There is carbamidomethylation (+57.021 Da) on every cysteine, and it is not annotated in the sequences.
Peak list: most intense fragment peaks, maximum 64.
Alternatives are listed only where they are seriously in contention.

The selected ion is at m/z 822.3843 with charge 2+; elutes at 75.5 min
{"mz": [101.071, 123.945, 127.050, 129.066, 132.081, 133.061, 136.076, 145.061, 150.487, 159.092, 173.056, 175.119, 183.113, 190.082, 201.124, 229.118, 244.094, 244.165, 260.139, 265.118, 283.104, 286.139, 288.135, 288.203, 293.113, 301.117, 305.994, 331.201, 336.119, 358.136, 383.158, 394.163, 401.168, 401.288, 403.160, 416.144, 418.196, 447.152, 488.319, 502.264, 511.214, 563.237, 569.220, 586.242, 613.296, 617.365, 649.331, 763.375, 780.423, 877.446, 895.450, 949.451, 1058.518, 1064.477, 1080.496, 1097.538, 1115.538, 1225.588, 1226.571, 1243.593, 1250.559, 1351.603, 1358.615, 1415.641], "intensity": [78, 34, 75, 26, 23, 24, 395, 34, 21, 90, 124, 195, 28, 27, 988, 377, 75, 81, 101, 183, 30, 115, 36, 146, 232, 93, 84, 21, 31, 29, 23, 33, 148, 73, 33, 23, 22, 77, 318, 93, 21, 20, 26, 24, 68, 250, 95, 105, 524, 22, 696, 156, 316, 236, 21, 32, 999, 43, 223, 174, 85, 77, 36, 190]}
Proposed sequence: DLGDQGYDYESILR, probability 99%
Calculated monoisotopic mass: 1642.7475 Da | Precursor error: +4.0 ppm | Backbone bonds with an ion: 12 of 13 | Neutral mass: 1642.754 Da
Ions assigned: y1 +R 175.119 | y2 +L 288.203 | y3 +I 401.288 | y4 +S 488.319 | y5 +E 617.365 | y6 +Y 780.423 | y7 +D 895.450 | y8 +Y 1058.518 | y9 +G 1115.538 | y10 +Q 1243.593 | y11 +D 1358.615 | y12 +G 1415.641 | b2 +DL 229.118 | b3 +G 286.139 | b4 +D 401.168 | b6 +QG 586.242 | y7-H2O 877.446 | y9-H2O 1097.538 | y10-H2O 1225.588 | y10-NH3 1226.571 | y10-H2O²⁺ 613.296 | b4-H2O 383.158 | b5-H2O 511.214 | b6-NH3 569.220 | a2 201.124 | GD-CO internal 145.061 | GD internal 173.056 | DQ internal 244.094 | YE-CO internal 265.118 | YE internal 293.113 | GDQ internal 301.117 | GYD internal 336.119 | GDQG internal 358.136 | imm. Q 101.071 | imm. Y 136.076

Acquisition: Source organism: Clostridioides difficile 630. Conditions of this sample: strain: 630; material: spores; extract: total spore proteins, urea 8 M. Digestion enzyme: trypsin. Instrument: Q Exactive HF (fragmentation by HCD).